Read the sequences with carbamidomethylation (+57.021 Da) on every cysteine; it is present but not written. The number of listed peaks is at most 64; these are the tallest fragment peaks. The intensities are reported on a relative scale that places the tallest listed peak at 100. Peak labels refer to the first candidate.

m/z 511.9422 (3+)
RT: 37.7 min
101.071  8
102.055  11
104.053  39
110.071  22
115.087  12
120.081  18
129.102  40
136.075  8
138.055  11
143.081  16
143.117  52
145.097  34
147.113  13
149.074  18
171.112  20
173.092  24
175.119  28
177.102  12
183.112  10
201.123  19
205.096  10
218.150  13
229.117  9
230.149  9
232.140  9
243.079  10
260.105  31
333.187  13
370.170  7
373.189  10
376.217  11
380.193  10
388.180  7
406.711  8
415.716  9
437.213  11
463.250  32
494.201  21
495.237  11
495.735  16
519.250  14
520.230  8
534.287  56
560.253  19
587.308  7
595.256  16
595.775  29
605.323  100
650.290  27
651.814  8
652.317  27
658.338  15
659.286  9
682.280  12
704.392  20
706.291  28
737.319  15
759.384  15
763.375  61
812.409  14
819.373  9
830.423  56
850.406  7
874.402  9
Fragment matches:
y1 +K	147.113
y2 +A	218.150
y3++ +A	145.097
y4 +S	376.217
y5 +S	463.250
y6 +A	534.287
y7 +A	605.323
y8 +V	704.392
b2 +TA	173.092
b7	759.384
b7++	380.193
b8 +A	830.423
b8++	415.716
y1-H2O	129.102
y2-NH3	201.123
y7-H2O	587.308
b8-H2O	812.409
b8-H2O++	406.711
E immonium	102.055
Top hit: TATKVEEAVAASSAAK
Assignment confidence: firm
Mods: none | Formula: C64H112N18O25 | Theoretical neutral mass: 1532.8046 Da | Bond coverage: 10 of 15 | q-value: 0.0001 | Taxon: Marchantia polymorpha | Measured neutral mass: 1532.805 Da | Order not shown by the fragments: T1-A2, T3-E7

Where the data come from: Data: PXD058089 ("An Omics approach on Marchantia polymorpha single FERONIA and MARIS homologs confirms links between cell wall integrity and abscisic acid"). Sample source (organism): Marchantia polymorpha. The sample: run type: fraction series; material: thallus with rhizoids; pooled conditions: Tak-1, Tak-2, Mpfer-1, Mpmri-1; extract: strong cation exchange fractionation; fraction: SCX fraction 7. Cleavage enzyme: trypsin. Acquired on Q Exactive Plus with HCD.